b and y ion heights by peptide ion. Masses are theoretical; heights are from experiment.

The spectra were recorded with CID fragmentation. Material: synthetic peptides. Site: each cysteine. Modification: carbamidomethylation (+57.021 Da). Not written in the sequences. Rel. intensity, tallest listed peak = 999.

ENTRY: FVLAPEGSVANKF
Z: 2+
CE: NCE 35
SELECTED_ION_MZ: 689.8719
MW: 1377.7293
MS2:
247.1441 (130) "b2"
294.1812 (30) "y2"
360.2282 (200) "b3"
408.2242 (40) "y3"
431.2653 (230) "b4"
474.7429 (210) "y9++"
479.2613 (70) "y4"
510.2614 (40) "y10++"
566.8035 (180) "y11++"
578.3297 (20) "y5"
607.3324 (90) "b12++"
616.3377 (10) "y12++"
657.3607 (30) "b6"
665.3617 (10) "y6"
722.3832 (50) "y7"
801.4141 (20) "b8"
851.4258 (10) "y8"
900.4825 (60) "b9"
948.4785 (999) "y9"
971.5197 (50) "b10"
1019.5156 (280) "y10"
1085.5626 (70) "b11"
1132.5997 (210) "y11"

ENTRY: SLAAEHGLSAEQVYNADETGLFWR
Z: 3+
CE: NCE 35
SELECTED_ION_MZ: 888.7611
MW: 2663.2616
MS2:
361.1983 (310) "y2"
508.2667 (739) "y3"
533.7618 (30) "b11++"
547.7669 (20) "y9++"
597.7911 (210) "b12++"
604.7884 (20) "y10++"
609.2991 (20) "b6"
621.3508 (200) "y4"
647.3253 (430) "b13++"
666.3206 (20) "b7"
678.3722 (619) "y5"
686.3200 (200) "y11++"
728.8570 (230) "b14++"
735.8542 (60) "y12++"
779.4046 (559) "b8"
785.8784 (280) "b15++"
799.8835 (40) "y13++"
821.3970 (939) "b16++"
864.4048 (60) "y14++"
866.4366 (80) "b9"
878.9105 (50) "b17++"
908.4625 (220) "y7"
937.4738 (80) "b10"
943.4394 (430) "y16++"
993.9556 (549) "b19++"
999.9814 (10) "y17++"
1022.4664 (230) "b20++"
1023.4894 (689) "y8"
1028.4922 (10) "y18++"
1066.5164 (160) "b11"
1079.0084 (999) "b21++"
1094.5265 (310) "y9"
1097.0216 (20) "y19++"
1152.5426 (869) "b22++"
1161.5430 (30) "y20++"
1194.5750 (150) "b12"
1197.0615 (30) "y21++"
1208.5695 (380) "y10"
1232.5801 (50) "y22++"
1245.5823 (420) "b23++"
1293.6433 (290) "b13"
1371.6328 (260) "y11"
1456.7067 (80) "b14"
1470.7012 (30) "y12"
1570.7496 (10) "b15"

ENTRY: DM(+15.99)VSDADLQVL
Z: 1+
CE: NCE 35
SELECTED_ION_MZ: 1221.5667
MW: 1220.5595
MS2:
564.1970 (10) "b5"
635.2341 (40) "b6"
750.2610 (70) "b7"
860.4360 (20) "y8"
863.3452 (200) "b8"
959.5044 (30) "y9"
991.4037 (360) "b9"
1090.4722 (999) "b10"
1106.5398 (20) "y10"

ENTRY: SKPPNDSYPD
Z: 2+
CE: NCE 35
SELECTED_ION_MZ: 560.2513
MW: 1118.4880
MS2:
216.1343 (220) "b2"
231.0975 (330) "y2"
313.1870 (10) "b3"
394.1609 (30) "y3"
481.1929 (10) "y4"
493.7325 (40) "b9++"
516.7353 (150) "y9++"
524.2827 (20) "b5"
639.3097 (20) "b6"
726.3417 (20) "b7"
889.4050 (609) "b8"
904.3683 (999) "y8"

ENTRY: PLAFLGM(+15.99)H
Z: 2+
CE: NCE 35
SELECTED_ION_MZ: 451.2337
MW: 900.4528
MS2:
156.0768 (70) "y1"
211.1441 (360) "b2"
282.1812 (220) "b3"
303.1122 (20) "y2"
360.1336 (240) "y3"
402.7073 (30) "y7++"
429.2496 (180) "b4"
473.2177 (190) "y4"
542.3337 (120) "b5"
599.3552 (20) "b6"
620.2861 (320) "y5"
691.3232 (999) "y6"
746.3906 (40) "b7"
804.4073 (120) "y7"

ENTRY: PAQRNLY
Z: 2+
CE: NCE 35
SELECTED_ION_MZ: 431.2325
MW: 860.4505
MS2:
169.0972 (160) "b2"
182.0812 (240) "y1"
283.1583 (20) "y4++"
284.1535 (160) "b5++"
295.1652 (60) "y2"
297.1557 (70) "b3"
340.6956 (999) "b6++"
347.1876 (10) "y5++"
382.7061 (20) "y6++"
409.2082 (190) "y3"
453.2568 (70) "b4"
565.3093 (140) "y4"
567.2997 (170) "b5"
680.3839 (360) "b6"
693.3679 (569) "y5"
764.4050 (300) "y6"

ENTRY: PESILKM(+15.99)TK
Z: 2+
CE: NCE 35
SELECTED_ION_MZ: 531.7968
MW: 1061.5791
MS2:
227.1026 (260) "b2"
248.1605 (40) "y2"
314.1347 (120) "b3"
395.1959 (140) "y3"
408.2202 (20) "b7++"
418.7491 (440) "y7++"
427.2187 (100) "b4"
458.7440 (40) "b8++"
483.2704 (140) "y8++"
523.2908 (999) "y4"
540.3028 (60) "b5"
636.3749 (360) "y5"
668.3978 (60) "b6"
749.4590 (140) "y6"
815.4332 (20) "b7"
836.4910 (799) "y7"
916.4808 (80) "b8"
965.5336 (60) "y8"

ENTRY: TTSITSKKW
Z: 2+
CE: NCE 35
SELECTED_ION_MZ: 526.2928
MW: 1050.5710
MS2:
203.1026 (170) "b2"
205.0972 (170) "y1"
290.1347 (30) "b3"
325.1870 (40) "y5++"
333.1921 (180) "y2"
381.7291 (40) "y6++"
403.2187 (20) "b4"
424.2478 (60) "b8++"
425.2451 (999) "y7++"
461.2871 (70) "y3"
475.7689 (290) "y8++"
504.2664 (180) "b5"
548.3191 (180) "y4"
591.2985 (20) "b6"
649.3668 (679) "y5"
719.3934 (70) "b7"
762.4509 (210) "y6"
847.4883 (430) "b8"
849.4828 (609) "y7"

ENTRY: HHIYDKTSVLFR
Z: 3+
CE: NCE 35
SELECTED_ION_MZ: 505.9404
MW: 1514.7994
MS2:
175.1190 (33) "y1"
218.1394 (17) "y3++"
275.1251 (166) "b2"
276.1399 (33) "b4++"
311.1896 (33) "y5++"
322.1874 (50) "y2"
333.6534 (33) "b5++"
361.7134 (50) "y6++"
388.2092 (133) "b3"
397.7008 (183) "b6++"
425.7609 (216) "y7++"
435.2714 (200) "y3"
448.2247 (400) "b7++"
483.2744 (166) "y8++"
491.7407 (166) "b8++"
534.3398 (200) "y4"
541.2749 (67) "b9++"
551.2725 (83) "b4"
564.8060 (83) "y9++"
597.8170 (17) "b10++"
621.3719 (999) "y5"
666.2994 (233) "b5"
671.3511 (33) "b11++"
689.8775 (283) "y11++"
722.4196 (300) "y6"
794.3944 (233) "b6"

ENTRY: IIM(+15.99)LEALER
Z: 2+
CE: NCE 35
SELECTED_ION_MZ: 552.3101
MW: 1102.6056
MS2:
175.1190 (120) "y1"
227.1754 (240) "b2"
304.1616 (140) "y2"
374.2108 (500) "b3"
417.2456 (180) "y3"
439.2260 (579) "y7++"
487.2949 (140) "b4"
488.2827 (340) "y4"
495.7681 (210) "y8++"
616.3375 (130) "b5"
617.3253 (370) "y5"
687.3746 (120) "b6"
730.4094 (629) "y6"
800.4586 (130) "b7"
877.4448 (999) "y7"
929.5012 (200) "b8"
990.5289 (20) "y8"

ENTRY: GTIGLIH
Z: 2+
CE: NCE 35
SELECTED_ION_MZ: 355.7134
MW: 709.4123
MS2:
156.0768 (30) "y1"
159.0764 (310) "b2"
269.1608 (120) "y2"
272.1605 (90) "b3"
276.6788 (569) "y5++"
327.2027 (60) "y6++"
329.1819 (80) "b4"
382.2449 (130) "y3"
439.2664 (999) "y4"
442.2660 (90) "b5"
552.3504 (929) "y5"
555.3501 (20) "b6"

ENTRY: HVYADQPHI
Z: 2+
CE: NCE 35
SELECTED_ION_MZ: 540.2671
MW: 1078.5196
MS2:
237.1346 (440) "b2"
269.1608 (100) "y2"
366.2136 (150) "y3"
400.1979 (50) "b3"
471.2350 (40) "b4"
474.7198 (490) "b8++"
494.2722 (130) "y4"
586.2620 (250) "b5"
609.2991 (40) "y5"
680.3362 (110) "y6"
714.3206 (150) "b6"
811.3734 (30) "b7"
843.3995 (999) "y7"
942.4680 (120) "y8"

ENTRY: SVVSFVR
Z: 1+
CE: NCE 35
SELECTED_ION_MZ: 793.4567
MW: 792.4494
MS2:
274.1874 (387) "y2"
286.1761 (709) "b3"
373.2082 (483) "b4"
421.2558 (774) "y3"
508.2878 (999) "y4"
520.2766 (709) "b5"
607.3562 (548) "y5"
619.3450 (483) "b6"
706.4246 (129) "y6"

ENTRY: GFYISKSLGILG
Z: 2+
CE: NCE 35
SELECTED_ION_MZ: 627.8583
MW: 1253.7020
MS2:
189.1234 (140) "y2"
205.0972 (20) "b2"
302.2074 (20) "y3"
359.2289 (140) "y4"
368.1605 (300) "b3"
444.2816 (20) "y9++"
448.7475 (40) "b8++"
472.3130 (40) "y5"
481.2445 (210) "b4"
525.8134 (200) "y10++"
533.8002 (400) "b10++"
559.3450 (90) "y6"
568.2766 (250) "b5"
590.3422 (999) "b11++"
599.3475 (220) "y11++"
687.4399 (210) "y7"
696.3715 (100) "b6"
774.4720 (549) "y8"
783.4036 (50) "b7"
887.5560 (270) "y9"
896.4876 (450) "b8"
953.5091 (140) "b9"
1050.6194 (100) "y10"
1066.5931 (959) "b10"